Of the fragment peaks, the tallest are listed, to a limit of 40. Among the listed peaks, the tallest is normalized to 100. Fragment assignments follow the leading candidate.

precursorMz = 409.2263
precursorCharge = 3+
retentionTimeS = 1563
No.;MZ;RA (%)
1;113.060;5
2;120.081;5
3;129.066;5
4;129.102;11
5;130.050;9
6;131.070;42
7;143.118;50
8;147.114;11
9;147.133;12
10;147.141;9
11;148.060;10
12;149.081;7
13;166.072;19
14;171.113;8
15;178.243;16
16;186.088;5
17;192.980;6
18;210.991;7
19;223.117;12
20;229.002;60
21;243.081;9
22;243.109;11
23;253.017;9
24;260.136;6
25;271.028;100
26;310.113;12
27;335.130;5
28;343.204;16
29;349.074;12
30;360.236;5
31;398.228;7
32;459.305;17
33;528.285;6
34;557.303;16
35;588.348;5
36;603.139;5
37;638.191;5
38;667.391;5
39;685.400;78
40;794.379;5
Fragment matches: 147.114: y1 +K | 360.236: y3 +GR | 459.305: y4 +V | 588.348: y5 +E | 685.400: y6 +P | 343.204: y6 2+ | 528.285: y11 2+ | 171.113: b2 +GL | 129.102: y1-H2O | 667.391: y6-H2O | 398.228: y7-H2O 2+ | 143.118: a2 | 186.088: GAG internal | 243.109: GGQ internal
Top candidate: GLGAGGQPEVGRK
Estimated probability: 0.99
PTMs: none | Error: -0.3 ppm | Bond coverage: 6 of 12 | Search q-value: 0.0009 | Protein match: Cell division protein FtsZ (ftsZ, A0A4J1SAH6) | Protein positions: 69-81 | Order not fixed by the main ion series: G1-L2, G3-Q7, G11-R12

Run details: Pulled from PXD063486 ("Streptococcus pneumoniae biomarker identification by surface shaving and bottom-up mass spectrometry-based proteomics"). The sample was prepared from Streptococcus pneumoniae. Experimental condition: strain: CCUG 17113; material: intact cells (surface-shaved peptides); medium: Columbia agar with 5% horse blood; time: 18 h (stationary phase); extract: trypsin surface shaving; method: Orbitrap Fusion Lumos, DDA. Digest: trypsin.